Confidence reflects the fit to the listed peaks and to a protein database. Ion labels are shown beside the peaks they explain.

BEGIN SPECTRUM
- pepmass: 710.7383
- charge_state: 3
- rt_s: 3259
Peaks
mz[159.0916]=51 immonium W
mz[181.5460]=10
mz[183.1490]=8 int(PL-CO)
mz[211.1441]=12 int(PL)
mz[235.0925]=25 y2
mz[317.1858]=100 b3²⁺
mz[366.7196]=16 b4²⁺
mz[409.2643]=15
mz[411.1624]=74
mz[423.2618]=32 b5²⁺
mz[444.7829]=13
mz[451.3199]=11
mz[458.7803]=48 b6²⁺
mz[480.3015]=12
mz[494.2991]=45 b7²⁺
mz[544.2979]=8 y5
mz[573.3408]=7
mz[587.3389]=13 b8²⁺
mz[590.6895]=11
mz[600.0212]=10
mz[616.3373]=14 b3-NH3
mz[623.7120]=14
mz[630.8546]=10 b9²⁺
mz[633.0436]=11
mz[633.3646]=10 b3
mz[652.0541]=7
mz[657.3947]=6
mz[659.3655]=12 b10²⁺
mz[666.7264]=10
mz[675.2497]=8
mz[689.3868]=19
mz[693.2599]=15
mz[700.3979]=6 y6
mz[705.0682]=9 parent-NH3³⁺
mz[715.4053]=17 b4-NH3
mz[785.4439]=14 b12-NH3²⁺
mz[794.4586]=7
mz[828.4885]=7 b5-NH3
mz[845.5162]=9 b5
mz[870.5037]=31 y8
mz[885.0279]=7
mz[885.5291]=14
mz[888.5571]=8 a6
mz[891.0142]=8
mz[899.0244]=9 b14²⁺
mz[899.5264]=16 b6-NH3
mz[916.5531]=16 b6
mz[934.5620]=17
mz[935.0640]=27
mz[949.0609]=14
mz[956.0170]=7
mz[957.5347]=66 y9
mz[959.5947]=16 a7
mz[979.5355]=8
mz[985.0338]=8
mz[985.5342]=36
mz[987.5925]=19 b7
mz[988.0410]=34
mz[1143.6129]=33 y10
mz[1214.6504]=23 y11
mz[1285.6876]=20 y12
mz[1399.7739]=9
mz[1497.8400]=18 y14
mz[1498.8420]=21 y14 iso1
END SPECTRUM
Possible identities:
#1 (tmtpro)-RGDVLAAWSGIRPLVTD	near certain, 99%
Modified residues: a TMTpro tag on the N-terminus | Formula: C89[13C]7H157N25[15N]2O27 | Theoretical neutral mass: 2129.1918 Da | Share of listed intensity explained: 63% | Backbone bonds with an ion: 12 of 16 | Protein match: Glycerol-3-phosphate dehydrogenase, mitochondrial (Gpd2, Q64521) | Observed mass: 2129.193 Da | Peptide ends: one end was not made by the enzyme

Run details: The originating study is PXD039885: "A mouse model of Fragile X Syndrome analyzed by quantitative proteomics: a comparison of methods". Organism(s): Mus musculus. The study compares seven quantitative proteomics strategies (label-free DDA, BoxCar, DIA, and several TMTpro methods including MS2, SPS-MS3, real-time search and complementary ion quantification) on cerebellum from wild type and Fmr1 knockout mice, a model of Fragile X Syndrome. Four biological replicates per genotype, each pooled from three mice, were prepared. In TMT runs all samples of both genotypes are multiplexed in one run. Protein digestion was performed with trypsin. Acquisition: HCD on Orbitrap Eclipse.